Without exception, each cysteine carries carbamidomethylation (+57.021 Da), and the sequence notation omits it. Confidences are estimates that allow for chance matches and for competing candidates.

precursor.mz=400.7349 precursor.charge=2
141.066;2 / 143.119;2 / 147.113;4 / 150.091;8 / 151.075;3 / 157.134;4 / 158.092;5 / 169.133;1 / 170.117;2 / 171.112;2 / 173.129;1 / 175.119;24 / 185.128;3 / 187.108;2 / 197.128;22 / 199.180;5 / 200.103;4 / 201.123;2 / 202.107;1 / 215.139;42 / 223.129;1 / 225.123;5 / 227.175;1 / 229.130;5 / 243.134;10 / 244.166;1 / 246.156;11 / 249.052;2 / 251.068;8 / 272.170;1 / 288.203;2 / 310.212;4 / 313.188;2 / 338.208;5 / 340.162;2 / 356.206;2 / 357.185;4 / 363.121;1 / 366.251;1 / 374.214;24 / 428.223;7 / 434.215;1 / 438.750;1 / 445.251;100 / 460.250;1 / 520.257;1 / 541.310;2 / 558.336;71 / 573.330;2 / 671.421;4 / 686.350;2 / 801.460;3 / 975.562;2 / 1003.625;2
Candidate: ELIAQAR 99%
Modifications: none
Precursor mass error: +0.1 ppm
Bonds covered: 6 of 6
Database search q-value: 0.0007
Protein's organism: Homo sapiens
Order not fixed by the main ion series: none
Peak identities: [(445.251, "y4"), (558.336, "y5"), (215.139, "a2"), (374.214, "y3"), (175.119, "y1"), (246.156, "y2"), (243.134, "b2"), (428.223, "y4-NH3"), (338.208, "b3-H2O"), (225.123, "b2-H2O"), (229.130, "y2-NH3"), (158.092, "y1-NH3"), (199.180, "internal LI-CO"), (357.185, "y3-NH3"), (200.103, "internal AQ"), (671.421, "y6"), (157.134, "internal IA-CO"), (185.128, "internal IA"), (541.310, "y5-NH3"), (313.188, "internal IAQ"), (356.206, "y3-H2O"), (227.175, "internal LI"), (223.129, "y4²⁺")]

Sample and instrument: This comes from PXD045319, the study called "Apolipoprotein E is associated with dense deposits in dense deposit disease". The sample was obtained from Homo sapiens. Conditions of this sample: material: laser-microdissected glomeruli (FFPE kidney biopsy); clinical group: C3 glomerulonephritis. Protein cleavage by trypsin.